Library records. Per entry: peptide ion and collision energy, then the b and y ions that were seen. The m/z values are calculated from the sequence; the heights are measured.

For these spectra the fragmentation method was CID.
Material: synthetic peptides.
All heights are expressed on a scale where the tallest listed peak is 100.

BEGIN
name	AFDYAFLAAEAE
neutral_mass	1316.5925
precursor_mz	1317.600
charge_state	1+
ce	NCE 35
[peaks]
603.298(4) [y6]
715.309(4) [b6]
750.367(4) [y7]
821.404(3) [y8]
828.393(19) [b7]
899.430(42) [b8]
970.467(45) [b9]
984.467(4) [y9]
1099.494(95) [y10]
1170.547(100) [b11]
END

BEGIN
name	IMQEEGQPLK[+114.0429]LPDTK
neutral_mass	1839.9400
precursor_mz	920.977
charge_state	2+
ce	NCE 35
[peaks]
363.187(3) [y3]
373.190(3) [b3]
460.240(50) [y4]
502.233(4) [b4]
573.324(47) [y5]
631.276(7) [b5]
670.364(4) [y11(2+)]
688.297(4) [b6]
734.886(1) [y12(2+)]
798.915(15) [y13(2+)]
815.462(19) [y6]
816.356(37) [b7]
847.925(2) [b14(2+)]
864.435(14) [y14(2+)]
928.546(1) [y7]
1025.599(100) [y8]
1026.492(32) [b9]
1153.658(5) [y9]
1210.679(26) [y10]
1268.630(40) [b10]
1339.722(11) [y11]
1381.714(51) [b11]
1468.764(6) [y12]
1593.794(15) [b13]
1596.823(1) [y13]
1694.842(1) [b14]
END

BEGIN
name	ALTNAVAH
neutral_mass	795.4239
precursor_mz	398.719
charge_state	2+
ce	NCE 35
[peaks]
156.077(5) [y1]
185.128(33) [b2]
227.114(7) [y2]
286.176(9) [b3]
306.659(19) [y6(2+)]
326.182(16) [y3]
363.201(6) [y7(2+)]
471.256(7) [b5]
511.262(16) [y5]
570.325(3) [b6]
612.310(100) [y6]
641.362(1) [b7]
END

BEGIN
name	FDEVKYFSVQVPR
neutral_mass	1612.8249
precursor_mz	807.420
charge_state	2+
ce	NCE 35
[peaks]
263.103(10) [b2]
272.172(9) [y2]
371.240(6) [y3]
392.145(20) [b3]
491.214(18) [b4]
499.299(11) [y4]
562.317(17) [y9(2+)]
598.367(11) [y5]
611.851(16) [y10(2+)]
619.309(4) [b5]
676.372(19) [y11(2+)]
685.399(33) [y6]
720.364(1) [b12(2+)]
733.886(2) [y12(2+)]
782.372(23) [b6]
832.468(62) [y7]
929.440(11) [b7]
995.531(100) [y8]
1016.472(4) [b8]
1115.541(4) [b9]
1123.626(32) [y9]
1222.694(3) [y10]
1243.599(4) [b10]
1342.668(9) [b11]
END

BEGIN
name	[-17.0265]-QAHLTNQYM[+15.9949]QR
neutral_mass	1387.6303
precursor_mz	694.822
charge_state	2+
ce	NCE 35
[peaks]
303.178(6) [y2]
320.135(62) [b3]
433.219(38) [b4]
450.213(13) [y3]
534.267(26) [b5]
535.258(6) [y8(2+)]
603.788(39) [y9(2+)]
613.276(25) [y4]
648.310(12) [b6]
741.335(21) [y5]
776.369(20) [b7]
855.378(57) [y6]
939.432(21) [b8]
956.425(100) [y7]
1069.510(29) [y8]
1086.467(7) [b9]
1214.526(5) [b10]
END